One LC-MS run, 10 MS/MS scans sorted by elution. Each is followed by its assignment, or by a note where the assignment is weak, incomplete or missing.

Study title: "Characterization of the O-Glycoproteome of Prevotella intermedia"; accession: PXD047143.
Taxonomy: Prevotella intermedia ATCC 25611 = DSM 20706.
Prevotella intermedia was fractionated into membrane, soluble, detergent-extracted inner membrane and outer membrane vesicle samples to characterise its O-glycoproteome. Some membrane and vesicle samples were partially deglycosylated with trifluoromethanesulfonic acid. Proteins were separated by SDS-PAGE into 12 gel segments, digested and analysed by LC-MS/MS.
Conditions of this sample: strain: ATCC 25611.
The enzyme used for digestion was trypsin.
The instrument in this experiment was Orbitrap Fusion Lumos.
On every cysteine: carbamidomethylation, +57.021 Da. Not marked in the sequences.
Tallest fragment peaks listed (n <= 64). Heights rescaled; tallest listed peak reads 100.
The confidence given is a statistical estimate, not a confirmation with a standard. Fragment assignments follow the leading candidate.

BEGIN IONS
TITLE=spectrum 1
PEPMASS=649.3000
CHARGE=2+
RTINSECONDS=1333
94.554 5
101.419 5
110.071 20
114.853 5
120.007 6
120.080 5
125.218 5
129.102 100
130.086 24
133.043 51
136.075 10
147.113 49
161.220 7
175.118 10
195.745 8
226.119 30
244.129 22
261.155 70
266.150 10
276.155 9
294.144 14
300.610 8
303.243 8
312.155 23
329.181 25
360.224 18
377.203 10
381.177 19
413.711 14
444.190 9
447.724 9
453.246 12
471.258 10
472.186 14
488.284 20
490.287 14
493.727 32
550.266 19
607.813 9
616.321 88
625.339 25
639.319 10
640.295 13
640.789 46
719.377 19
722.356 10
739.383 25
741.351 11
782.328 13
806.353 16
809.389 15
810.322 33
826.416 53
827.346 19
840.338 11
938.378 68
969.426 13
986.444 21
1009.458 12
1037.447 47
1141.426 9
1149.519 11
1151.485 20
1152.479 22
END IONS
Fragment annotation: 129.102 [y1-18]; 261.155 [y2]; 938.378 [b8]; 826.416 [y7]; 133.043 [imm. C(cam)]; 147.113 [y1]; 1037.447 [b9]; 640.789 [parent-17^2+]; 810.322 [b7]; 493.727 [y8^2+]; 739.383 [y6]; 625.339 [y5]; 130.086 [y1-17]; 312.155 [b3]; 1152.479 [b10 iso1]; 244.129 [y2-17]; 986.444 [y8]; 110.071 [imm. H]; 1151.485 [b10]; 488.284 [y4]; 550.266 [y9^2+]; 360.224 [y3]; 809.389 [y7-17]; 413.711 [y7^2+]; 472.186 [b4]; 294.144 [b3-18]; 782.328 [a7]; 640.295 [parent-18^2+]; 969.426 [y8-17]; 471.258 [y4-17]; 722.356 [y6-17]; 444.190 [a4]
Possible identities:
#1 (-18.01)-ESLCSNHQVNK: 0.75

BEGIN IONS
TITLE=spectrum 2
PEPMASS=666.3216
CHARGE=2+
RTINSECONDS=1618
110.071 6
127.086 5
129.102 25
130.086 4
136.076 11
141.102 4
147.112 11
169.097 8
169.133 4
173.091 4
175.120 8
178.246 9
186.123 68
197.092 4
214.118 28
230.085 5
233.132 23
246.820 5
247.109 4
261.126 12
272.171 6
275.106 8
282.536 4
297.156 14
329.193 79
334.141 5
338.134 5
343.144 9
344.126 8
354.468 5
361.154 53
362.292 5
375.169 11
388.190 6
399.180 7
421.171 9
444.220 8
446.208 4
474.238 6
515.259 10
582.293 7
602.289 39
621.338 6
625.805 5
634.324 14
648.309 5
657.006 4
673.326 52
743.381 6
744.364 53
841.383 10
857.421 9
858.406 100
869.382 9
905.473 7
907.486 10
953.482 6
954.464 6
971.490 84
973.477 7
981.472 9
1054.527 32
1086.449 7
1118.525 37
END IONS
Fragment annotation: 858.406 [y9]; 971.490 [y10]; 329.193 [y3]; 186.123 [a2]; 361.154 [b3]; 744.364 [y8]; 673.326 [y7]; 602.289 [y6]; 1118.525 [y11]; 1054.527 [y11-64]; 214.118 [b2]; 233.132 [internal M(+15.99)L-28]; 297.156 [b3-64]; 634.324 [parent-64^2+]; 261.126 [internal M(+15.99)L]; 375.169 [internal M(+15.99)LN]; 515.259 [y5]; 841.383 [y9-17]; 343.144 [b3-18]; 175.120 [y1]; 344.126 [b3-17]; 444.220 [y4]; 474.238 [b4]; 953.482 [y10-18]; 272.171 [y2]; 954.464 [y10-17]; 446.208 [internal M(+15.99)LNA]; 197.092 [b2-17]
Possible identities:
#1 NVM(+15.99)LNAASAN(+0.98)GPR: 0.99
Error: -1.0 ppm
Share of listed intensity explained: 76%
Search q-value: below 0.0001

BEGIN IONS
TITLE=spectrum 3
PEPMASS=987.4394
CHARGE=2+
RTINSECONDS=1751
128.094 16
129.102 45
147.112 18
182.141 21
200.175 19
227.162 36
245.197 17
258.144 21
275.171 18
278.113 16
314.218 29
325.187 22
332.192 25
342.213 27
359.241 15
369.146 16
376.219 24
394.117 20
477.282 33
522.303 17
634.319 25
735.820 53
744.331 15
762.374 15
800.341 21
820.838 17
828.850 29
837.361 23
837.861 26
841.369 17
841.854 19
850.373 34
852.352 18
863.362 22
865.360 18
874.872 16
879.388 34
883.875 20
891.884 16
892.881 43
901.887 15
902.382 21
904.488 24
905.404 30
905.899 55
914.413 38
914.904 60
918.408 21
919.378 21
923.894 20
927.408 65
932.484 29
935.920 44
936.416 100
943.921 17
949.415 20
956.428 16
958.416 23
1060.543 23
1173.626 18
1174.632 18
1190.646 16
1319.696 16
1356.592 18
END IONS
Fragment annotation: 129.102 [y1-18]; 932.484 [b8]; 314.218 [a3]; 342.213 [b3]; 634.319 [b5]; 376.219 [y3]; 904.488 [a8]; 1060.543 [b9]; 325.187 [b3-17]; 258.144 [y2-17]; 200.175 [a2]; 841.854 [b14-17^2+]; 1174.632 [b10 iso1]; 275.171 [y2]; 147.112 [y1]; 1173.626 [b10]; 762.374 [b6]
Possible identities:
#1 KVNYEQGIQLENETQK and an iron(III) ion in place of three protons (+52.911 Da), position not fixed by the fragments: 0.90

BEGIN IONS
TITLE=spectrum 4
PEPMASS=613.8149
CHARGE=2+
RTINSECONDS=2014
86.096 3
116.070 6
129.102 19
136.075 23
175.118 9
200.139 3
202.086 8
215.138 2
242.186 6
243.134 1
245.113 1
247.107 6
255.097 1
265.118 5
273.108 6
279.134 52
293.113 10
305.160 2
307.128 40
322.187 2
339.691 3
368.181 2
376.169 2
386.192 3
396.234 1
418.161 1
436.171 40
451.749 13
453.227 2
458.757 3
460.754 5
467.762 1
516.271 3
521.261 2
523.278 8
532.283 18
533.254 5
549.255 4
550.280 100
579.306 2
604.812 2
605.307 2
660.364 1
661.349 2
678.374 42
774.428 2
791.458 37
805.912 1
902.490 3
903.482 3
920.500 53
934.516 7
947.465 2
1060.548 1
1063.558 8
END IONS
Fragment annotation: 550.280 [y4]; 920.500 [y7]; 279.134 [a2]; 678.374 [y5]; 436.171 [b3]; 307.128 [b2]; 791.458 [y6]; 136.075 [imm. Y]; 532.283 [y8^2+]; 451.749 [y7-18^2+]; 175.118 [y1]; 523.278 [y8-18^2+]; 1063.558 [y8]; 273.108 [internal E(+14.02)E]; 242.186 [internal LK]; 533.254 [y4-17]; 460.754 [y7^2+]; 549.255 [b4]; 902.490 [y7-18]; 386.192 [internal E(+14.02)EL]; 339.691 [y5^2+]; 903.482 [y7-17]; 86.096 [imm. L/I]; 453.227 [y3]; 322.187 [y2]; 605.307 [parent-17^2+]; 521.261 [a4]; 604.812 [parent-18^2+]; 661.349 [y5-17]; 774.428 [y6-17]; 368.181 [internal E(+14.02)EL-18]; 215.138 [internal EL-28]; 305.160 [y2-17]; 376.169 [internal PMF]; 255.097 [internal E(+14.02)E-18]; 396.234 [y6^2+]; 418.161 [b3-18]; 245.113 [internal E(+14.02)E-28]; 243.134 [internal EL]
Possible identities:
#1 YE(+14.02)ELKPMFR: 0.90
Error: -1.0 ppm
Share of listed intensity explained: 87%
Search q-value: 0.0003

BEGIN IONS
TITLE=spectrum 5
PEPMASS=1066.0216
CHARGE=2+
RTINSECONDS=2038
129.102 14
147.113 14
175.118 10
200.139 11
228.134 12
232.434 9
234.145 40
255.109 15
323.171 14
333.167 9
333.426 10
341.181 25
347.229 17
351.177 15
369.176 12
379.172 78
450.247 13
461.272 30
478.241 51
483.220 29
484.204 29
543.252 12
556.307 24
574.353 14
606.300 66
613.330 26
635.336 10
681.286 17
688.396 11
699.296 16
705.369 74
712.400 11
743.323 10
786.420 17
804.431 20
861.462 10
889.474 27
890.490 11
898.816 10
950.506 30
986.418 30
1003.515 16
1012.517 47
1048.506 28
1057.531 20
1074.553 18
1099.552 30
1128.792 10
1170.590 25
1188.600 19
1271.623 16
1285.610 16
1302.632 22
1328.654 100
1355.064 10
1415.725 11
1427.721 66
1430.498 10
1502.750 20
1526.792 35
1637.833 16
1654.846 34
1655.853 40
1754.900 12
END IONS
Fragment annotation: 234.145 [y2]; 461.272 [y4]; 484.204 [b5-17]; 483.220 [b5-18]; 889.474 [y8]; 1170.590 [y11-18]; 1302.632 [y12]; 1057.531 [y10-17]; 1502.750 [y14]; 1188.600 [y11]; 1074.553 [y10]; 347.229 [y3]; 699.296 [b7-17]; 1285.610 [y12-17]; 1003.515 [y9]; 255.109 [b3-18]; 129.102 [y1-18]; 147.113 [y1]; 574.353 [y5]; 369.176 [b4-17]; 688.396 [y6]; 1415.725 [y13]
Possible identities:
#1 QGSLDQSLNNANSNNINISK: 0.99
Error: -0.7 ppm
Share of listed intensity explained: 29%
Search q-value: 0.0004
Peptide ends: one end was not made by the enzyme

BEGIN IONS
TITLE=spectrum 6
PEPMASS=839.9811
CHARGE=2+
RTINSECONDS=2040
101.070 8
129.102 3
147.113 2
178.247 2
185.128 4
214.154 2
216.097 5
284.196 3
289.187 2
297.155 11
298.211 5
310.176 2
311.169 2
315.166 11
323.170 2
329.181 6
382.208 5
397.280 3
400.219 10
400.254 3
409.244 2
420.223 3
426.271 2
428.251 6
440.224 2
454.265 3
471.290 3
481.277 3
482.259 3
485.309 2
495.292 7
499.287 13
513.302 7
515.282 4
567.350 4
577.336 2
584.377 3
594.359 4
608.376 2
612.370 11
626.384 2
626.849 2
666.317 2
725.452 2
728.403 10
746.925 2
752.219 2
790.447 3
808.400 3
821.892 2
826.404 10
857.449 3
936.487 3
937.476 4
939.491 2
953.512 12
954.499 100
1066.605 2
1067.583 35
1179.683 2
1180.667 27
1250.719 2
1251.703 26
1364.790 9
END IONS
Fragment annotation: 954.499 [y9]; 1067.583 [y10]; 1180.667 [y11]; 1251.703 [y12]; 499.287 [b5]; 297.155 [b3-18]; 612.370 [b6]; 315.166 [b3]; 400.219 [y4-18]; 728.403 [y7]; 1364.790 [y13]; 101.070 [imm. Q]; 329.181 [internal SQL]; 428.251 [b4]; 216.097 [internal SQ]; 298.211 [internal LAL]; 594.359 [b6-18]; 515.282 [y5]; 937.476 [y9-17]; 185.128 [internal LA]; 936.487 [y9-18]; 857.449 [y8]; 584.377 [a6]; 400.254 [a4]; 482.259 [b5-17]; 481.277 [b5-18]; 129.102 [y1-18]; 420.223 [y8-18^2+]; 471.290 [a5]; 790.447 [y15^2+]; 725.452 [b7]; 147.113 [y1]; 440.224 [internal PQ(+0.98)GR]; 311.169 [internal SQL-18]; 289.187 [y3]; 666.317 [internal PQ(+0.98)GRPE]; 746.925 [y14^2+]; 426.271 [internal QLAL]
Possible identities:
#1 VSQLALLPQ(+0.98)GRPEAAK: 0.98
Error: +3.7 ppm
Share of listed intensity explained: 80%
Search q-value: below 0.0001

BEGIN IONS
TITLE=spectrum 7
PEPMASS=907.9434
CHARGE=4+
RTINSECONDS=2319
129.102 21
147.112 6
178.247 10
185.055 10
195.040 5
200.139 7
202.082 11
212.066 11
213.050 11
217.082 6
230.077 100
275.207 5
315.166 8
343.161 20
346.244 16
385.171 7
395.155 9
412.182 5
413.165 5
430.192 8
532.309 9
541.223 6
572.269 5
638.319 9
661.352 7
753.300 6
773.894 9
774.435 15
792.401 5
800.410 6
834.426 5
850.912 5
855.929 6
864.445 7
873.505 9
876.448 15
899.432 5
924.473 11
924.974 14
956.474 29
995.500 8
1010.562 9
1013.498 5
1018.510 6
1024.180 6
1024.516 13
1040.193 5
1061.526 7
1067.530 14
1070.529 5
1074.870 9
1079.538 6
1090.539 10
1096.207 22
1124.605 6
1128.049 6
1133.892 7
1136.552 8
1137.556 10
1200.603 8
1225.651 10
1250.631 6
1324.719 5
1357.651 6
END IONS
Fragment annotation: 230.077 [b2]; 956.474 [y16-18^2+]; 1096.207 [y28^3+]; 129.102 [y1-18]; 343.161 [b3]; 346.244 [y3]; 774.435 [y7]; 876.448 [y22^3+]; 1024.516 [y26^3+ iso1]; 213.050 [b2-17]; 212.066 [b2-18]; 202.082 [a2]; 1225.651 [y11]; 1010.562 [y9]; 873.505 [y8]; 532.309 [y5]; 1136.552 [y19^2+]; 430.192 [b4]; 315.166 [a3]; 1200.603 [y20^2+]; 200.139 [internal AK]; 1133.892 [y29^3+]; 864.445 [y15^2+]; 661.352 [y6]; 1024.180 [y26^3+]; 855.929 [y15-17^2+]; 1357.651 [b12]; 800.410 [y14^2+]; 147.112 [y1]; 217.082 [internal SE]; 1124.605 [y10]; 541.223 [b5-18]; 1128.049 [y19-17^2+]; 275.207 [y2]; 1324.719 [y12]; 413.165 [b4-17]; 412.182 [b4-18]; 1070.529 [y18-17^2+]
Possible identities:
#1 DNLSESELNQVKDQVW(+15.99)QQM(+15.99)VTNHVLEADAKK: 0.70

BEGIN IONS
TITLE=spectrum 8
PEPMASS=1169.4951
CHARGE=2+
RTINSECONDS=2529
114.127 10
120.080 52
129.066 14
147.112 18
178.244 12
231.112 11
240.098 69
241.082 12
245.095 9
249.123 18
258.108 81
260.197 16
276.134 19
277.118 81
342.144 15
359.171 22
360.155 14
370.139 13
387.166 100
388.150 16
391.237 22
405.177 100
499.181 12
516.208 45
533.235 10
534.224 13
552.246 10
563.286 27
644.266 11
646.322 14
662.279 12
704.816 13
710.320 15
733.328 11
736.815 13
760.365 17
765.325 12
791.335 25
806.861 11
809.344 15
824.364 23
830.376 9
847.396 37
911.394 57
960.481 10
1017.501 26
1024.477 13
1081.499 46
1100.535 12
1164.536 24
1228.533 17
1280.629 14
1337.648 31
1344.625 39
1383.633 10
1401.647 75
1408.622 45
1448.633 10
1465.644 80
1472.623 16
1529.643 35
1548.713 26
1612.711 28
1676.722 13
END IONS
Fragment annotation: 387.166 [b3-18]; 405.177 [b3]; 258.108 [b2]; 277.118 [internal FE]; 1465.644 [y14-64]; 240.098 [b2-18]; 911.394 [y8]; 120.080 [imm. F]; 1081.499 [y10]; 1408.622 [y13-64]; 516.208 [b4-18]; 847.396 [y8-64]; 1529.643 [y14]; 1612.711 [y15-64]; 563.286 [y5]; 1017.501 [y10-64]; 791.335 [b6-18]; 824.364 [y7]; 391.237 [y3]; 276.134 [internal QF]; 147.112 [y1]; 249.123 [internal FE-28]; 760.365 [y7-64]; 1472.623 [y13]; 260.197 [y2]; 388.150 [b3-17]; 710.320 [y6]; 809.344 [b6]; 360.155 [internal DMI]; 646.322 [y6-64]; 704.816 [y13-64^2+]; 534.224 [b4]; 1676.722 [y15]; 736.815 [y13^2+]; 1024.477 [y9]; 662.279 [b5]; 241.082 [b2-17]; 765.325 [y14^2+]; 733.328 [y14-64^2+]; 644.266 [b5-18]; 552.246 [internal FEQF]; 533.235 [internal QFEQ]; 960.481 [y9-64]
Possible identities:
#1 EQFEQFGPM(+31.99)MGLSNM(+15.99)GDMIK: 0.45
#2 EQFEQFGPMM(+31.99)GLSNM(+15.99)GDMIK: 0.45
Too few site-determining ions to place the modification firmly.

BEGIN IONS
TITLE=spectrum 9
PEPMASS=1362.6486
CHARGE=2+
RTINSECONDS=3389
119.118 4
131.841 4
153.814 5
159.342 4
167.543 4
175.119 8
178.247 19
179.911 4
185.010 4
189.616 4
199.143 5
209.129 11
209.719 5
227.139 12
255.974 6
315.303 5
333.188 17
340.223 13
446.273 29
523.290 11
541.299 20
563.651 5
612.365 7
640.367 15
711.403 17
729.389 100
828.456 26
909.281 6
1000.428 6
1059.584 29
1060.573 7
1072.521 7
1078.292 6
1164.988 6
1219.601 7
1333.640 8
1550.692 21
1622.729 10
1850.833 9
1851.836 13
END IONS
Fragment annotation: 729.389 [y7]; 446.273 [y4]; 828.456 [y8]; 1550.692 [y14]; 541.299 [b6]; 333.188 [y3]; 711.403 [b8]; 640.367 [b7]; 340.223 [b3]; 1851.836 [y17 iso1]; 227.139 [b2]; 209.129 [b2-18]; 523.290 [b6-18]; 1850.833 [y17]; 1333.640 [y12]; 175.119 [y1]; 1072.521 [y10]; 1219.601 [y11]; 199.143 [a2]
Possible identities:
#1 (+42.01)-LALSGGVAYTQAGCNFEDVPADLSAR: 0.90
Error: -1.3 ppm
Share of listed intensity explained: 70%
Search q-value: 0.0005

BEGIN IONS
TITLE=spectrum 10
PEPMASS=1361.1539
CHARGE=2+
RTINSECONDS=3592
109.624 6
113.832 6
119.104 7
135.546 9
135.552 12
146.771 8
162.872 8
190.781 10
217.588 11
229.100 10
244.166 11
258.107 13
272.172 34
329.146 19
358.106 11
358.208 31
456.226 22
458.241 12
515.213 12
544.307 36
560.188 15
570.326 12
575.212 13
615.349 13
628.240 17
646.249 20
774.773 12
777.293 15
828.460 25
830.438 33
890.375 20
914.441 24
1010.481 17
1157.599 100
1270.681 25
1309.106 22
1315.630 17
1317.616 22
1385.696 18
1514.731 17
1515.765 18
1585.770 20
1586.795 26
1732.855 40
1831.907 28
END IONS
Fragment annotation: no assignments
Possible identities: unidentified